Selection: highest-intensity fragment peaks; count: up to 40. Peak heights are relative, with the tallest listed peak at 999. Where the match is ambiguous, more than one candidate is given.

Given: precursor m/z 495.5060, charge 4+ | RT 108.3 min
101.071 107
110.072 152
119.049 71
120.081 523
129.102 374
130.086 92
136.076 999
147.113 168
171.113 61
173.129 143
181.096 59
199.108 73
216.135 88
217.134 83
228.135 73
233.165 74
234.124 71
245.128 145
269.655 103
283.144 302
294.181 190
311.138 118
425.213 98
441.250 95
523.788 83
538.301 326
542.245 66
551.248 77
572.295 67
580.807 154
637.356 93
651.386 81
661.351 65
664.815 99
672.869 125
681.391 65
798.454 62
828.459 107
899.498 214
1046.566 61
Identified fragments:
Imm-Q	101.071
Imm-H	110.072
Imm-F	120.081
y1-H2O	129.102
y1-NH3	130.086
Imm-Y	136.076
y1	147.113
int PF-CO	217.134
int IN	228.135
int PF	245.128
y4++	269.655
y2	294.181
y3	441.250
y4	538.301
b9-H2O++	542.245
b9++	551.248
y5	651.386
b11++	664.815
Possible peptides:
- YDKNQDVHTINLPFFK	0.90
Modifications: none; Elemental formula: C92H135N23O26; Calculated mass: 1977.9949 Da; Explained intensity: 62%; Backbone bonds with an ion: 6 of 15; Source protein: Apolipoprotein B-100 (Apob, E9Q414); Species: Mus musculus; Order not fixed by the main ion series: Y1-T9, I10-N11
Probably co-isolated: YFPTQALNFAFKDKYK (4+, m/z 496.01): b2 311.138, y5 681.391, y6 828.459, y7 899.498, y8 1046.566

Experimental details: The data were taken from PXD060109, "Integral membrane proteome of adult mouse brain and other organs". Source species: Mus musculus. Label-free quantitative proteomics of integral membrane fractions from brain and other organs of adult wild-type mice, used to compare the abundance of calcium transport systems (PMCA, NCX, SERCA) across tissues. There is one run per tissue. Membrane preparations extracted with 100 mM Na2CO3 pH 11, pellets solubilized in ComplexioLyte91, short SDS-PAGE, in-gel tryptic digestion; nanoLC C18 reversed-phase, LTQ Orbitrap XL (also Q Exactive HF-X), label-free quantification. Digestion enzyme: trypsin.